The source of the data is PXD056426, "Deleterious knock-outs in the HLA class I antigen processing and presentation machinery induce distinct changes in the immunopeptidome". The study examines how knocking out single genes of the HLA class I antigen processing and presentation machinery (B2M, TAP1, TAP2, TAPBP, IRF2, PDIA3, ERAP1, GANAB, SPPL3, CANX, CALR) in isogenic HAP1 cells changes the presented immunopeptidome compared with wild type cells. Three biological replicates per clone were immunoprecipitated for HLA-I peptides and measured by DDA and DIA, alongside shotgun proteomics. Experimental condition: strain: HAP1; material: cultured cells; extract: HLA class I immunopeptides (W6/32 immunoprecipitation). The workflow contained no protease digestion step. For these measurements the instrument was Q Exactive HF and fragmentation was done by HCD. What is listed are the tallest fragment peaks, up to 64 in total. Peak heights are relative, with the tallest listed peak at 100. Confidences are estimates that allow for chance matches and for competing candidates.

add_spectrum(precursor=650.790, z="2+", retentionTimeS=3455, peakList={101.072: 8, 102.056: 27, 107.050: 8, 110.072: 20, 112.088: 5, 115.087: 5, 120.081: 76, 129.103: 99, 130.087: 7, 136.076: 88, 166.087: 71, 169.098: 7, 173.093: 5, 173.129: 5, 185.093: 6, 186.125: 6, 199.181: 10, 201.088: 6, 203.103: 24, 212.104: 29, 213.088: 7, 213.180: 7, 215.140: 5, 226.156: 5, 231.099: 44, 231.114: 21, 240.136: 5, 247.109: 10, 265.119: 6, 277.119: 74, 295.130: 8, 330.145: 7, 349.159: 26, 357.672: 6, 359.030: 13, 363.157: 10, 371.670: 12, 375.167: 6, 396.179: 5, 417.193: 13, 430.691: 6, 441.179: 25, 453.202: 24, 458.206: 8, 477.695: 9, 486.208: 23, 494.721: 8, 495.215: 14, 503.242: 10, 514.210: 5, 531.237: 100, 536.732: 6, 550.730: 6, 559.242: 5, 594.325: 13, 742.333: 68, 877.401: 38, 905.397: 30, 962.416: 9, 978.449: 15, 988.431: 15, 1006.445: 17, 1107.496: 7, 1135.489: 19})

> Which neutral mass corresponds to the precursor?
The value is 1299.565 Da, the product of (m/z − 1.00728) and 2.

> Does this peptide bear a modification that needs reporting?
No reportable modification.

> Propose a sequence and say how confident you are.
1) REMNPNYTEF (confidence 99%)

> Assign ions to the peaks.
102.056 immonium E, 112.088 immonium R-17, 120.081 immonium F, 136.076 immonium Y, 166.087 y1, 203.103 int TE-28, 212.104 int NP, 213.088 int TE-18, 231.099 int TE, 247.109 int YT-18, 265.119 int YT, 277.119 y2-18, 295.130 y2, 363.157 b6-17^2+, 371.670 b6^2+, 375.167 int PNY, 396.179 y3, 417.193 b3, 453.202 b7^2+, 494.721 b8-18^2+, 495.215 b8-17^2+, 503.242 a4, 514.210 b4-17, 531.237 b4, 559.242 y4, 742.333 b6, 877.401 a7, 905.397 b7, 978.449 a8, 988.431 b8-18, 1006.445 b8, 1107.496 a9, 1135.489 b9